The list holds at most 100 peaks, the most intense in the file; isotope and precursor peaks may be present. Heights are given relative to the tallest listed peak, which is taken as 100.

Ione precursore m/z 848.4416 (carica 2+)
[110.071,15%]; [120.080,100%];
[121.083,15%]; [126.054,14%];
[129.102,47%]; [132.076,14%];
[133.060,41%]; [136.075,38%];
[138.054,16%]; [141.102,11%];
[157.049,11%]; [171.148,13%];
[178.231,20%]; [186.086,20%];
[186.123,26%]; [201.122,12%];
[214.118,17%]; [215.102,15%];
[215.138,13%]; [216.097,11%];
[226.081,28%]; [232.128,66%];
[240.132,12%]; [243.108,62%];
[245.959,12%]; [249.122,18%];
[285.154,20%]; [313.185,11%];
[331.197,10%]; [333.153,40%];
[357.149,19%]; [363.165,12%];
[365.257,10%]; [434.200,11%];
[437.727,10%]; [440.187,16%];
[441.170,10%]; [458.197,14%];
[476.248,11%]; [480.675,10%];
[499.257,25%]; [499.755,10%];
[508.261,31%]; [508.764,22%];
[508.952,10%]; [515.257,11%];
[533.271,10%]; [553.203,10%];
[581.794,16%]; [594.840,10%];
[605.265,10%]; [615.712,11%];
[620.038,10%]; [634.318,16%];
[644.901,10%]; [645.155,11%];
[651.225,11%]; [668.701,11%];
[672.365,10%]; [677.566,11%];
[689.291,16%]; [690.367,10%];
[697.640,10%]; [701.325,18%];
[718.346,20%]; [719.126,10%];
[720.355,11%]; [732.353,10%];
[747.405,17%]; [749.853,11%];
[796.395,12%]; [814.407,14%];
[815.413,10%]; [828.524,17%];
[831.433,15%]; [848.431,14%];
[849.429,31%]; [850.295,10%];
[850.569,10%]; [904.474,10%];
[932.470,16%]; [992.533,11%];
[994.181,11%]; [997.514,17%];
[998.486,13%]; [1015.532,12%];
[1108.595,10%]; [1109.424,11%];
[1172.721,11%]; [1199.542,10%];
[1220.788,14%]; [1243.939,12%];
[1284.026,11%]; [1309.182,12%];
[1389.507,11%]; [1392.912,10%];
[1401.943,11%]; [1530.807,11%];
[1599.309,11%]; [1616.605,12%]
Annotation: y1 133.060; y2 232.128; y3 331.197; b2 243.108; b3 357.149; b4 458.197; b5 605.265; b6 718.346; b7 831.433; y2-18 214.118; y2-17 215.102; y3-18 313.185; b2-17 226.081; b4-18 440.187; b4-17 441.170; b6-17 701.325; b7-17 814.407; parent^2+ 848.431; ANV internal 285.154; FAN internal 333.153; NTF internal 363.165; TFAN internal 434.200; NTFL internal 476.248; imm F 120.080; imm F isotope 121.083; b7-17 isotope 815.413
Candidate: NQNTFLLTTFANVVN (confidence 99%)
Elemental formula: C76H118N20O24
Theoretical neutral mass: 1694.8628 Da
Precursor mass error: +3.5 ppm
Bond coverage: 9 of 14
Protein: Non-secretory ribonuclease (RNASE2, P10153)
Protein positions: 66-80
Organism: Homo sapiens
Observed mass: 1694.869 Da
Order taken from the database: N1-Q2, T8-N12

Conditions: Source organism: Homo sapiens. Sample conditions: material: tumor tissue; clinical group: clear cell renal cell carcinoma; extract: HLA class II peptides (Tü39 and L243 immunoprecipitation). Proteolytic digestion was not part of the sample preparation. The instrument in this experiment was LTQ Orbitrap; ions were fragmented by HCD.